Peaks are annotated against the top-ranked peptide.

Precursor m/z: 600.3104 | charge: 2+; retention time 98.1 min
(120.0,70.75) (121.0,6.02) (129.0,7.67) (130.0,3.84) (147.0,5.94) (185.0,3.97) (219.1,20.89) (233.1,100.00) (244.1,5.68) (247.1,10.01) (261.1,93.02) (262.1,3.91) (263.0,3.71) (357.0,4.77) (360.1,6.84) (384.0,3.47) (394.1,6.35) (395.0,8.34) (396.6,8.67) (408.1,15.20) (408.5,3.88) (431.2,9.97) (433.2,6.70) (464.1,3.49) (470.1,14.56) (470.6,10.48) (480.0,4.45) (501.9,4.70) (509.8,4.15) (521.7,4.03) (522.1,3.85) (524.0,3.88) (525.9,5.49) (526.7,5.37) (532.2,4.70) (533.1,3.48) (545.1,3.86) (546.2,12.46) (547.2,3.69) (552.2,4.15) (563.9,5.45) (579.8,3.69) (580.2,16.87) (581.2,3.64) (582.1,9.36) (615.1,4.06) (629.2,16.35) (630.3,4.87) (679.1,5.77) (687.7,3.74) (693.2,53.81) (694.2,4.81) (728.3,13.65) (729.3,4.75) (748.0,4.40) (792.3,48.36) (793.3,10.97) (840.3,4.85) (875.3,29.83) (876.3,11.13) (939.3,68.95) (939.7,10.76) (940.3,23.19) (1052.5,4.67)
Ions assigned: 129.0 y1-H2O, 147.0 y1, 233.1 a2, 261.1 y2 or b2, 360.1 y3, 396.6 y7²⁺, 408.1 b3, 431.2 y4, 470.1 y8²⁺, 546.2 y5, 547.2 y5 isotope, 693.2 y6, 694.2 y6 isotope, 792.3 y7, 793.3 y7 isotope, 840.3 b7, 939.3 y8, 1052.5 y9
Candidate: FLFVM[Oxidation]DAVNK
ID confidence: near certain
Alternatives: none in contention
Modified residues: oxidation on M5; Calculated mass: 1198.6056 Da; Share of listed intensity explained: 54%; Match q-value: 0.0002; Neutral mass: 1198.606 Da; Order taken from the database: V8-N9

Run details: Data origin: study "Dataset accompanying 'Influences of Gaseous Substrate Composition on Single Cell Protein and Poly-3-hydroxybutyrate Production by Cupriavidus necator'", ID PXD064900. The sample was sourced from Cupriavidus necator H16. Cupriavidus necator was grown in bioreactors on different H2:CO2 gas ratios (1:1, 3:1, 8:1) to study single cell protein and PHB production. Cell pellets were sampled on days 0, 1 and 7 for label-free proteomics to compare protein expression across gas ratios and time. Recorded for this sample: strain: H16 (ATCC 17699); material: cell pellet; medium: defined minimal medium DSM 55 modified. Proteins were digested with trypsin. Spectra were acquired on Orbitrap Fusion Lumos. Fragment masses are of low resolution, good to about 0.5 m/z.